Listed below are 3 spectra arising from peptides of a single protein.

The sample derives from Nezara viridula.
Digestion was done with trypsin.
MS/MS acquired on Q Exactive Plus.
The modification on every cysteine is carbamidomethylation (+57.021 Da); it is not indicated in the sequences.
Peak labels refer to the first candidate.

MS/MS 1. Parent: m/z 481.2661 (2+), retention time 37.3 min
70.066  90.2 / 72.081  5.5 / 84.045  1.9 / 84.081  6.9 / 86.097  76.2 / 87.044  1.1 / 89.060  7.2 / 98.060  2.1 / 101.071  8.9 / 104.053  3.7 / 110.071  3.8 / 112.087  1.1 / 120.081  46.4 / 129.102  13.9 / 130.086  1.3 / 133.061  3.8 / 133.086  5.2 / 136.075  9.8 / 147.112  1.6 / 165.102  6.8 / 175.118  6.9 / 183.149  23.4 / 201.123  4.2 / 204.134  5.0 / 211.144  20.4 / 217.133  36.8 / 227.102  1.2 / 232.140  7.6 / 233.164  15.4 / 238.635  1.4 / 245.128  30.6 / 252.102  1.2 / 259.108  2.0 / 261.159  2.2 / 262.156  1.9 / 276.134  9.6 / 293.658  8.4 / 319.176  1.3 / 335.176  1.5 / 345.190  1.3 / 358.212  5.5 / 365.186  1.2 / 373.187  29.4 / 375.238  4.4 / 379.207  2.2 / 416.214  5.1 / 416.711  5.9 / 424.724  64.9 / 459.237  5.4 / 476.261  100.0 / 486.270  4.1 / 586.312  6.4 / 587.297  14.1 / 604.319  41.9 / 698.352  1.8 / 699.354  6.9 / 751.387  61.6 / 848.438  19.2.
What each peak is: 175.118 [y1 +R]; 232.140 [y2 +G]; 379.207 [y3 +F]; 476.261 [y4 +P]; 238.635 [y4++]; 604.319 [y5 +Q]; 751.387 [y6 +F]; 848.438 [y7 +P]; 424.724 [y7++]; 211.144 [b2 +LP]; 358.212 [b3 +F]; 486.270 [b4 +Q]; 459.237 [y4-NH3]; 587.297 [y5-NH3]; 416.214 [y7-NH3++]; 183.149 [a2]; 217.133 [internal PF-CO]; 245.128 [internal PF]; 276.134 [internal FQ]; 373.187 [internal PFQ]; 70.066 [imm. P]; 84.045 [imm. Q-NH3]; 86.097 [imm. L/I]; 101.071 [imm. Q]; 112.087 [imm. R-NH3]; 120.081 [imm. F]
Top candidate: LPFQPFGR (99%)

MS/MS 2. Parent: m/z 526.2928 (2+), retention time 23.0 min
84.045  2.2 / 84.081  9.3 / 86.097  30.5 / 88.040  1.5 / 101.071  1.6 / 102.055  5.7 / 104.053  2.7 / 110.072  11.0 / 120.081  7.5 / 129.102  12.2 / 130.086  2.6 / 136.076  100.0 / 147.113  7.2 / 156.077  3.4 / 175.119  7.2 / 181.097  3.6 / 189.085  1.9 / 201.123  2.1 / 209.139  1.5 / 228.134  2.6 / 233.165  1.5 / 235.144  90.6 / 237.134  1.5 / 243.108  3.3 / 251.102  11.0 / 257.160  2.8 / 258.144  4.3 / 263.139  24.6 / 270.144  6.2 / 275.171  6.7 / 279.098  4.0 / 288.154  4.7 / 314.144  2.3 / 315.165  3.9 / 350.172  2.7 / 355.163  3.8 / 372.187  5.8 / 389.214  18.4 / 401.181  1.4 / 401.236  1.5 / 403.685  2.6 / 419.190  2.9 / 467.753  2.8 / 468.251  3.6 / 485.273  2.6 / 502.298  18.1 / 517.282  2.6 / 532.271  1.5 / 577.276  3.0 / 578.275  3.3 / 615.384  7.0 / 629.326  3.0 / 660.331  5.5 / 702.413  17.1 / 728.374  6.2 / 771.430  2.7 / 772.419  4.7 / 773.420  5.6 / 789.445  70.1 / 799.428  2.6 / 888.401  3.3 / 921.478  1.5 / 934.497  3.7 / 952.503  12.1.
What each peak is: 147.113 [y1 +K]; 275.171 [y2 +Q]; 389.214 [y3 +N]; 502.298 [y4 +L]; 615.384 [y5 +I]; 702.413 [y6 +S]; 789.445 [y7 +S]; 952.503 [y8 +Y]; 263.139 [b2 +VY]; 350.172 [b3 +S]; 129.102 [y1-H2O]; 130.086 [y1-NH3]; 257.160 [y2-H2O]; 258.144 [y2-NH3]; 372.187 [y3-NH3]; 485.273 [y4-NH3]; 771.430 [y7-H2O]; 772.419 [y7-NH3]; 934.497 [y8-H2O]; 467.753 [y8-H2O++]; 419.190 [b4-H2O]; 532.271 [b5-H2O]; 235.144 [a2]; 517.282 [precursor-H2O++]; 201.123 [internal SI]; 228.134 [internal LN]; 243.108 [internal NQ]; 251.102 [internal YS]; 270.144 [internal SSI-H2O]; 288.154 [internal SSI]; 401.236 [internal SSIL]; 84.045 [imm. Q-NH3]; 84.081 [imm. K-NH3]; 86.097 [imm. L/I]; 101.071 [imm. Q]; 136.076 [imm. Y]
Top candidate: VYSSILNQK (99%)

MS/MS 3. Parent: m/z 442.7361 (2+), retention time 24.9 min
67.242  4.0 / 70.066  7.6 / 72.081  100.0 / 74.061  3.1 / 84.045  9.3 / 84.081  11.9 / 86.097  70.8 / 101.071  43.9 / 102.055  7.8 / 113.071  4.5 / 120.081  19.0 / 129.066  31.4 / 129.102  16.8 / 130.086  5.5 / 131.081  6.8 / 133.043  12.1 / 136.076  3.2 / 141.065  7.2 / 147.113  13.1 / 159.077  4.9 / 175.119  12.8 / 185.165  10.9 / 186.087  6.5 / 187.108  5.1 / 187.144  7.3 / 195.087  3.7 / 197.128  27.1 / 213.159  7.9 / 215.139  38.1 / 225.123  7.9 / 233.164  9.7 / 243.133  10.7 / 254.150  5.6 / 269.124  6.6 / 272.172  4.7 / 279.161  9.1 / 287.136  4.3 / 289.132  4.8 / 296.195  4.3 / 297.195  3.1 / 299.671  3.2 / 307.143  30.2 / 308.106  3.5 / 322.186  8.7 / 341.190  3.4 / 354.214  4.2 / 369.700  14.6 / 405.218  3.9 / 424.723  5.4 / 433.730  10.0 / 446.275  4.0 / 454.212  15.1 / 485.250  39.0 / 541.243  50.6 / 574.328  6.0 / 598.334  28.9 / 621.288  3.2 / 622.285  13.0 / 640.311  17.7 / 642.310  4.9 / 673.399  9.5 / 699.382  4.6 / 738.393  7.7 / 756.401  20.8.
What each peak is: 175.119 [y1 +R]; 322.186 [y2 +F]; 485.250 [y3 +Y]; 598.334 [y4 +I]; 299.671 [y4++]; 699.382 [y5 +T]; 756.401 [y6 +G]; 129.066 [b2 +GA]; 186.087 [b3 +G]; 287.136 [b4 +T]; 341.190 [y5-H2O++]; 738.393 [y6-H2O]; 369.700 [y6-H2O++]; 405.218 [y7-H2O++]; 269.124 [b4-H2O]; 101.071 [a2]; 433.730 [precursor-H2O++]; 74.061 [imm. T]; 86.097 [imm. L/I]; 120.081 [imm. F]; 136.076 [imm. Y]
Top candidate: GAGTIYFR (99%)

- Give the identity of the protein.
  Nidogen (NEZAVI_LOCUS6249, A0A9P0H642).

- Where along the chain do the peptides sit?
  GAGTIYFR (104-111), LPFQPFGR (1053-1060), VYSSILNQK (1085-1093).

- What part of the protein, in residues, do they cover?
  The coverage comes to 25 of 1303 residues, or 2%.